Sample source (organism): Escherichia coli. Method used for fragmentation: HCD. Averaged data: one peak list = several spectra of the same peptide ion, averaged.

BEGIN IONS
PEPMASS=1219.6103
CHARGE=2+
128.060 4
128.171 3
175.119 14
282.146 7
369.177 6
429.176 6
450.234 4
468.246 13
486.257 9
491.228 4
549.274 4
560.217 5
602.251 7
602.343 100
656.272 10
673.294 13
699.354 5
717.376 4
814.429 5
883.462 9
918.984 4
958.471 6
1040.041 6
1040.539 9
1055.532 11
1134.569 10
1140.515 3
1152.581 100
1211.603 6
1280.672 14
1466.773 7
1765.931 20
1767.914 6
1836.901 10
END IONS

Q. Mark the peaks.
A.
m/z 602.343: y5
m/z 1152.581: y11
m/z 1765.931: y17
m/z 175.119: y1
m/z 1280.672: y12
m/z 673.294: b6
m/z 1055.532: y10
m/z 656.272: b6-NH3
m/z 1836.901: b18
m/z 1134.569: y11-H2O
m/z 883.462: y17²⁺
m/z 486.257: int PTTSV
m/z 1040.539: y20²⁺ isotope
m/z 1466.773: y14
m/z 282.146: int PPS
m/z 602.251: b5
m/z 958.471: y9
m/z 429.176: int DNQA
m/z 1040.041: y20²⁺
m/z 814.429: y7
m/z 717.376: y6
m/z 918.984: y18²⁺
m/z 1140.515: b11-H2O

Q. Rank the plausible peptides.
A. {"LMDNQAPTTSVKPPSGPN(+0.98)GAWLR": "secure"}

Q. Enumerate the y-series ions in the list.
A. y1, y5, y6, y7, y9, y10, y11, y12, y14, y17, y18 and y20.

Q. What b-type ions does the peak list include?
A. b5, b6 and b18.